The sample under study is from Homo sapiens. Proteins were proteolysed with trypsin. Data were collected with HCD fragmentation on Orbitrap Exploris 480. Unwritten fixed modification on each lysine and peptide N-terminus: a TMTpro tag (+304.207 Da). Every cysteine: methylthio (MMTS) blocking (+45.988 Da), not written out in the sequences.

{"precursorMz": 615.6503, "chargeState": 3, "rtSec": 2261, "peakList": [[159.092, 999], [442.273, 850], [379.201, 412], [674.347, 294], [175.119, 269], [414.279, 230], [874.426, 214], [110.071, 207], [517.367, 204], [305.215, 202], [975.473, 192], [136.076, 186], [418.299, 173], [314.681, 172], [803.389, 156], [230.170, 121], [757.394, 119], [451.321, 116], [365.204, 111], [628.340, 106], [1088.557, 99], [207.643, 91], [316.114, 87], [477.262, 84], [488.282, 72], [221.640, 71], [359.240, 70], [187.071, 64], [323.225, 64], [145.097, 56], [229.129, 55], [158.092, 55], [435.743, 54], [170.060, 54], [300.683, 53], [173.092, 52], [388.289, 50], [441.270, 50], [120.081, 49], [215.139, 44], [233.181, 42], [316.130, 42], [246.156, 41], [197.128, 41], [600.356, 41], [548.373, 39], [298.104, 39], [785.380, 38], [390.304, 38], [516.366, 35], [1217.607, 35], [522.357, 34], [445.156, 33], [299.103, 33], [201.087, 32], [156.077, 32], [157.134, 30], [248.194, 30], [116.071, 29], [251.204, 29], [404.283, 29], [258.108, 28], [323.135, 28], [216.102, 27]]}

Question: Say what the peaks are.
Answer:
| m/z | ion |
|---|---|
| 159.092 | Imm-W |
| 442.273 | b1 |
| 379.201 | b3 2+ |
| 674.347 | y6 |
| 175.119 | y1 |
| 414.279 | a1 |
| 874.426 | y8 |
| 110.071 | Imm-H |
| 305.215 | cleaved tag |
| 975.473 | y9 |
| 314.681 | b2 2+ |
| 803.389 | y7 |
| 757.394 | b3 |
| 1088.557 | y10 |
| 316.114 | internal-EGE |
| 477.262 | b5-H2O 2+ |
| 488.282 | y4 |
| 221.640 | b1 2+ |
| 359.240 | y3 |
| 187.071 | internal-EG |
| 145.097 | internal-TA-CO |
| 229.129 | y2-NH3 |
| 158.092 | y1-NH3 |
| 435.743 | b4 2+ |
| 173.092 | internal-TA |
| 215.139 | internal-LT |
| 316.130 | internal-WE |
| 246.156 | y2 |
| 197.128 | internal-LT-H2O |
| 600.356 | a2 |
| 298.104 | internal-EGE-H2O |
| 785.380 | y7-H2O |
| 1217.607 | y11 |
| 445.156 | internal-EGEE |
| 201.087 | internal-AE |
| 258.108 | internal-AEG |

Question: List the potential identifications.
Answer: HWELTAEGEEIAR
P(correct): 99%

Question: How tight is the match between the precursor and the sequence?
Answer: Computed m/z 615.6536, giving -5.3 ppm error.

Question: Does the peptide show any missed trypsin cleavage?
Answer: Zero.

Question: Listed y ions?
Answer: y1, y2, y3, y4, y6, y7, y8, y9, y10 and y11.